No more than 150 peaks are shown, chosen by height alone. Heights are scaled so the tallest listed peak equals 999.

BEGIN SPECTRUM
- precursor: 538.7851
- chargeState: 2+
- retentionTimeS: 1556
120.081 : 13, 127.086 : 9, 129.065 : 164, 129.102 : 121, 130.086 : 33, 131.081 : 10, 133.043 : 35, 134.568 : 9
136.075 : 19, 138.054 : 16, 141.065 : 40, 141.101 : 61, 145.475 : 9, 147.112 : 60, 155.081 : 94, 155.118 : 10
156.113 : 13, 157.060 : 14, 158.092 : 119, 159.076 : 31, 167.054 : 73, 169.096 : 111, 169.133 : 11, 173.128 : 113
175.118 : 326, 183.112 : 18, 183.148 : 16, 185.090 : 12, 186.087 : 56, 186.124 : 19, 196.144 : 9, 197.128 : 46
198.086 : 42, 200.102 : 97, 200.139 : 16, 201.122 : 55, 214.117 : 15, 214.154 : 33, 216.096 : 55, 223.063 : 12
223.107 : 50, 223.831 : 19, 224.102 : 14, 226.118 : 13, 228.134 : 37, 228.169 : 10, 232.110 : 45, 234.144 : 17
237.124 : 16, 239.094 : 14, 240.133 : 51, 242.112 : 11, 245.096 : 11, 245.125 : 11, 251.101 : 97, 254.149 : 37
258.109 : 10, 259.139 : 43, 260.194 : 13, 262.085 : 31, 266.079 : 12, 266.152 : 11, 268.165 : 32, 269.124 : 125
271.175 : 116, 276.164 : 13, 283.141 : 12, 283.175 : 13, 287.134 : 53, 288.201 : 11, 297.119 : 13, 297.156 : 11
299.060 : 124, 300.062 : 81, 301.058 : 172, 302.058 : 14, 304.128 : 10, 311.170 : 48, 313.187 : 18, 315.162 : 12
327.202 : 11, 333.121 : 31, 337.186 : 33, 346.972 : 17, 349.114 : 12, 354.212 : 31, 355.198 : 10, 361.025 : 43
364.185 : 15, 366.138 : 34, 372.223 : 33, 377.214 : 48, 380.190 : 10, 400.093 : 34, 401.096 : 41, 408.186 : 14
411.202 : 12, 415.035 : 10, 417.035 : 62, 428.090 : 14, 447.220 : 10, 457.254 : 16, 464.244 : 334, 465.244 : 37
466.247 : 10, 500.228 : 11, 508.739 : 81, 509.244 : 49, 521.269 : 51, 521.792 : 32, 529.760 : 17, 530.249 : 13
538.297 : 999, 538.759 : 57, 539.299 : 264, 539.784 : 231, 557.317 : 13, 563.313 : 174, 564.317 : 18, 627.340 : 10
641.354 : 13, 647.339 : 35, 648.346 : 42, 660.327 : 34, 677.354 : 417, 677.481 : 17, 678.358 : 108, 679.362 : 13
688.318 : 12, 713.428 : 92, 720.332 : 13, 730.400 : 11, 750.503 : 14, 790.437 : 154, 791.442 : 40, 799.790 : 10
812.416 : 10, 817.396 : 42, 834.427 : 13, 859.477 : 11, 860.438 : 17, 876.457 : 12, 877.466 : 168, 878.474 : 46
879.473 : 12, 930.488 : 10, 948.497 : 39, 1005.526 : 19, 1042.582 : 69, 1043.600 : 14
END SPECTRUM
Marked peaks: 175.118: y1; 276.164: y2; 377.214: y3; 464.244: y4; 563.313: y5; 677.354: y6; 790.437: y7; 877.466: y8; 948.497: y9; 1005.526: y10; 129.065: b2; 200.102: b3; 287.134: b4; 158.092: y1-NH3; 259.139: y2-NH3; 447.220: y4-NH3; 660.327: y6-NH3; 860.438: y8-NH3; 930.488: y9-H2O; 269.124: b4-H2O; 131.081: int(AS-CO); 141.065: int(AS-H2O); 159.076: int(AS); 173.128: int(SL-CO); 183.112: int(SL-H2O); 186.124: int(NV-CO); 198.086: int(GAS-H2O); 200.139: int(LN-CO); 201.122: int(SL); 214.117: int(NV); 216.096: int(GAS); 228.134: int(LN); 297.156: int(SLN-H2O); 315.162: int(SLN); 327.202: int(LNV); 465.244: y4 isotope; 466.247: y4 2nd isotope; 564.317: y5 isotope; 678.358: y6 isotope; 679.362: y6 2nd isotope; 791.442: y7 isotope; 878.474: y8 isotope; 879.473: y8 2nd isotope
Leading candidate: AGASLNVSTTR
How sure: near certain, 99%
Error: -6.1 ppm; From protein: Ankyrin repeat domain-containing protein 10 (Ankrd10, Q99LW0); Species: Mus musculus

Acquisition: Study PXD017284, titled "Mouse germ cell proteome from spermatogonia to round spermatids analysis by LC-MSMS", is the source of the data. Organism: Mus musculus. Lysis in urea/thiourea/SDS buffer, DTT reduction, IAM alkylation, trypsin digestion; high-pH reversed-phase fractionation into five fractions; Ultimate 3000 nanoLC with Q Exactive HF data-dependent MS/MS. Digestion protease: trypsin. Instrument: Q Exactive HF; fragmentation: HCD.